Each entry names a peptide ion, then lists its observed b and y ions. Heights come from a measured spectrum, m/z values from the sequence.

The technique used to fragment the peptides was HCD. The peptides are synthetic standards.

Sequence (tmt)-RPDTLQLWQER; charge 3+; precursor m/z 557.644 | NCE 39
175.119	29	y1
193.639	4	b1²⁺
299.679	100	b3²⁺
304.162	5	y2
350.203	9	b4²⁺
386.271	3	b1
406.745	7	b5²⁺
432.220	10	y3
470.774	37	b6²⁺
527.316	23	b7²⁺
537.291	1	y8²⁺
598.351	6	b3
618.299	26	y4
620.356	6	b8²⁺
684.385	6	b9²⁺
699.399	1	b4
731.383	19	y5
748.907	5	b10²⁺
812.483	3	b5
859.442	12	y6
940.541	5	b6
972.526	4	y7
1053.625	4	b7
1073.574	12	y8
1239.705	1	b8
1285.654	2	y10

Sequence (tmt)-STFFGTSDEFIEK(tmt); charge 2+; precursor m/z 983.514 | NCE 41
317.202	89	b1
376.276	100	y1
418.250	94	b2
505.318	48	y2
565.318	76	b3
618.402	28	y3
712.387	42	b4
765.471	22	y4
769.408	30	b5
870.456	13	b6
894.513	15	y5
957.488	5	b7
1009.540	4	y6
1072.515	39	b8
1096.572	5	y7
1201.557	25	b9
1254.641	8	y9
1348.626	6	b10

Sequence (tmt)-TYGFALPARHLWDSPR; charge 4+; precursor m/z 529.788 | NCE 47
175.119	41	y1
272.172	15	y2
331.218	33	b1
359.204	73	y3
455.730	3	y7²⁺
474.231	12	y4
494.281	24	b2
533.781	2	y8²⁺
551.303	100	b3
569.299	2	y9²⁺
603.845	2	b9²⁺
617.826	24	y10²⁺
660.310	15	y5
672.375	4	b10²⁺
674.368	2	y11²⁺
698.371	60	b4
709.886	2	y12²⁺
769.408	22	b5
773.394	8	y6
910.453	8	y7